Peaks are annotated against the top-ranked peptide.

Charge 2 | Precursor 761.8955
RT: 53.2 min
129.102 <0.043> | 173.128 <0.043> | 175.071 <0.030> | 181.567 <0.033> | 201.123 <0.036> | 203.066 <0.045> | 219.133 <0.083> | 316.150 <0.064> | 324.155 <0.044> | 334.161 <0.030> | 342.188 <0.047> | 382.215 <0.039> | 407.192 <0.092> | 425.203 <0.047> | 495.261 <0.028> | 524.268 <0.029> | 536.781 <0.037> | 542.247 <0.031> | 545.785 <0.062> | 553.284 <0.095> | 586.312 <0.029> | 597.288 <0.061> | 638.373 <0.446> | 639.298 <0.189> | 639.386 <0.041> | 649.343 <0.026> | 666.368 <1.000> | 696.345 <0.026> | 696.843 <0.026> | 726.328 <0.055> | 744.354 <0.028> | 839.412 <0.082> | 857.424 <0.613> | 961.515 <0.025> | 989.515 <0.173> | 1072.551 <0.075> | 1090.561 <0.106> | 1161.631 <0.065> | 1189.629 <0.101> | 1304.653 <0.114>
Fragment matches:
219.133 y2
334.161 y3
857.424 y8
342.188 b3
553.284 b5
666.368 b6
382.215 b7++
989.515 b9
495.261 b9++
1090.561 b10
545.785 b10++
1189.629 b11
1304.653 b12
696.345 b13++
201.123 y2-H2O
316.150 y3-H2O
839.412 y8-H2O
649.343 b6-NH3
1072.551 b10-H2O
536.781 b10-H2O++
586.312 b11-H2O++
638.373 a6
961.515 a9
1161.631 a11
175.071 internal DS-CO
203.066 internal DS
324.155 internal PPE
425.203 internal PPET
524.268 internal PPETV
542.247 internal PETVD
639.298 internal PPETVD
696.843 b13++ isotope
Interpretation: ARNPNLPPETVDSL (very strong, 99%)
Molecular formula: C65H107N19O23; Organism: Homo sapiens; Order taken from the database: A1-N3, P4-N5, P8-E9

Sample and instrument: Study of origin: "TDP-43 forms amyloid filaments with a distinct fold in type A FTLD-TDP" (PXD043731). organism=Homo sapiens. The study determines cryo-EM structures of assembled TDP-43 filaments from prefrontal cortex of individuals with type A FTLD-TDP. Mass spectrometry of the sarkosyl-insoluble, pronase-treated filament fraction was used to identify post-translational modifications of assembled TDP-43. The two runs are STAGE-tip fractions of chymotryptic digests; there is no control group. Digested with chymotrypsin. Spectra were recorded on Orbitrap Eclipse using HCD fragmentation.